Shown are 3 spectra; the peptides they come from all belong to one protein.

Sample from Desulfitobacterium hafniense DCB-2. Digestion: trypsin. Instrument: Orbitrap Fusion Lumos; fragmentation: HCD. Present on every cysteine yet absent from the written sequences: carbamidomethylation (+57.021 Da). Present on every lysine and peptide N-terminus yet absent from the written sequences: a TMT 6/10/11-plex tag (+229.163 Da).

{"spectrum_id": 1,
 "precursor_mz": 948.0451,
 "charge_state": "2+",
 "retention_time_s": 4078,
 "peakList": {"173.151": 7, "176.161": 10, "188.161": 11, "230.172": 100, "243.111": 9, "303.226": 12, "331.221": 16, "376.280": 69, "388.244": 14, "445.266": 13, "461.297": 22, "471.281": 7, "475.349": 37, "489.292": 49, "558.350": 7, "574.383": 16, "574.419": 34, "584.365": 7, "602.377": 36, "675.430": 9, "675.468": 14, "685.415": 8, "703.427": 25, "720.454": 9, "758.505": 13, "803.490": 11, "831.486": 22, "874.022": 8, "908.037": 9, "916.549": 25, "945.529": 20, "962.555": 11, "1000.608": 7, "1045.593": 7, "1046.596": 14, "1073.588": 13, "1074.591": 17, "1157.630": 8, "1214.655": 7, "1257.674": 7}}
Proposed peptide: TGTLTQNQM[+15.9949]TVVK
Probability: 0.99
Fragment assignments:
230.172	cleaved tag
243.111	int. QN
303.226	a1
331.221	b1
376.280	y1
388.244	b2
461.297	a3
471.281	b3-H2O
475.349	y2
489.292	b3
574.383	a4
574.419	y3
584.365	b4-H2O
602.377	b4
675.430	a5
675.468	y4
685.415	b5-H2O
703.427	b5
758.505	y5-CH4SO
803.490	a6
831.486	b6
945.529	b7
1000.608	y7-CH4SO
1045.593	a8
1046.596	y7-H2O
1073.588	b8
1074.591	b8 M+1
1257.674	b10-CH4SO

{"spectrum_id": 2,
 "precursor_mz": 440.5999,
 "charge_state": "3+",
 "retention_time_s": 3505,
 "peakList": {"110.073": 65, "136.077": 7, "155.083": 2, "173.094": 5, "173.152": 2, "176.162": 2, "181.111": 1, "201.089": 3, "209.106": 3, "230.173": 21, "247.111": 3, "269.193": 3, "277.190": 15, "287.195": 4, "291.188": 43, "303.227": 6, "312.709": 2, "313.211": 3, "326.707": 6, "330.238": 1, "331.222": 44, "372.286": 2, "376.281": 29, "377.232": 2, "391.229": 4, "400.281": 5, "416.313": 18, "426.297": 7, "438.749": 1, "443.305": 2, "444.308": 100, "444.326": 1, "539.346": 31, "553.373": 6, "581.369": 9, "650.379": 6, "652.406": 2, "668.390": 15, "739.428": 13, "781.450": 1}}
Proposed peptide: TLHAEYK
Probability: 0.99
Fragment assignments:
110.073	immonium H
136.077	immonium Y
173.094	int. AE-CO
181.111	int. HA-CO
201.089	int. AE
209.106	int. HA
230.173	cleaved tag
291.188	b3²⁺
303.227	a1
326.707	b4²⁺
331.222	b1
376.281	y1
391.229	b5²⁺
416.313	a2
426.297	b2-H2O
438.749	y5²⁺
444.308	b2
539.346	y2
553.373	a3
581.369	b3
650.379	y3-H2O
652.406	b4
668.390	y3
739.428	y4
781.450	b5

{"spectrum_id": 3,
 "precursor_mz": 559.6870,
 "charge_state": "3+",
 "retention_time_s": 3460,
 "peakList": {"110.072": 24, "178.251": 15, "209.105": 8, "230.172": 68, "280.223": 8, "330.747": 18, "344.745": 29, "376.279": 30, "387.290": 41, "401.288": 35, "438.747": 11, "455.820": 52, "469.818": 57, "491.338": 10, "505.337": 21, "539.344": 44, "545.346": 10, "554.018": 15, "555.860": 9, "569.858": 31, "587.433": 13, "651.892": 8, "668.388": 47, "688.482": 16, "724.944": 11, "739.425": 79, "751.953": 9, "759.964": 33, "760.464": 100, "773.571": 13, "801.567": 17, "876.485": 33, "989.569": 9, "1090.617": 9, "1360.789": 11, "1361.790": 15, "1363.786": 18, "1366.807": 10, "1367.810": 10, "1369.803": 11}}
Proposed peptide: KTLHAEYK
Probability: 0.99
Fragment assignments:
110.072	immonium H
209.105	int. HA
230.172	cleaved tag
344.745	b2²⁺
376.279	y1
401.288	b3²⁺
438.747	y5²⁺
469.818	b4²⁺
505.337	b5²⁺
539.344	y2
569.858	b6²⁺
587.433	b1
668.388	y3
688.482	b2
739.425	y4
773.571	a3
801.567	b3
876.485	y5
989.569	y6
1090.617	y7

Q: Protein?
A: P-type Ca(2+) transporter (Dhaf_2380, B8FTH5).

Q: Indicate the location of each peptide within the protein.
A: TGTLTQNQMTVVK (328-340), KTLHAEYK (404-411), TLHAEYK (405-411).

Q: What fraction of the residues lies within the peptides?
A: 21 of 882 residues covered (2%).